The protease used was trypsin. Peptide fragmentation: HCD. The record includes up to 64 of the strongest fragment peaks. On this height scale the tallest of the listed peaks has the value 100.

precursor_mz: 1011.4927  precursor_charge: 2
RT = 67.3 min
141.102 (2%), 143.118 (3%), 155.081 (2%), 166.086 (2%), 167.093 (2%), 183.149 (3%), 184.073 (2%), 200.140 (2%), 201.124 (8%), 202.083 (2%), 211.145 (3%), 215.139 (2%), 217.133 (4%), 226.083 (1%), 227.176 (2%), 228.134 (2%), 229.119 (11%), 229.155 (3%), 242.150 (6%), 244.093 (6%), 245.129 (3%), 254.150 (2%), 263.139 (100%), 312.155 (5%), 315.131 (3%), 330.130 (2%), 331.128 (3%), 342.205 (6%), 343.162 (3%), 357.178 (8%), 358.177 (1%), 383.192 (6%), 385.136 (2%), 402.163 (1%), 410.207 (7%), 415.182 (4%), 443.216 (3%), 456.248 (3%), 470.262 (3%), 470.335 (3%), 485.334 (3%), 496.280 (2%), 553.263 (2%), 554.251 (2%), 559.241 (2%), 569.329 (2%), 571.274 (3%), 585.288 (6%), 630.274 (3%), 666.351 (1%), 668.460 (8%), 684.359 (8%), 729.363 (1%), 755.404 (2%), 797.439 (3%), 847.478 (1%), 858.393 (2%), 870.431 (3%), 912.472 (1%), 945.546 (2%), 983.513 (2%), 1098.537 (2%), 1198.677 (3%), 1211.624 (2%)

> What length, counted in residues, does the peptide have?
The peptide is 18 residues long.

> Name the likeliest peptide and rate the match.
1) DILQDVLDADLSNEAFPF (99%)

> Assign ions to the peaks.
166.086 = y1; 184.073 = internal SN-H2O; 201.124 = a2; 202.083 = internal SN; 227.176 = internal IL; 229.119 = b2; 242.150 = internal LQ; 244.093 = internal QD; 245.129 = y2-H2O; 263.139 = y2; 315.131 = internal NEA; 331.128 = internal SNE; 342.205 = b3; 343.162 = internal QDV; 357.178 = internal LQD; 402.163 = internal SNEA; 410.207 = y3; 415.182 = internal LDAD; 443.216 = internal DVLD; 456.248 = internal LQDV; 470.262 = b4; 585.288 = b5; 666.351 = b6-H2O; 684.359 = b6; 797.439 = b7; 912.472 = b8; 983.513 = b9; 1098.537 = b10; 1211.624 = b11

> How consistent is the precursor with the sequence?
Calculated m/z 1011.4888 implies an error of +3.9 ppm.

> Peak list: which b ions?
b2, b3, b4, b5, b6, b7, b8, b9, b10 and b11.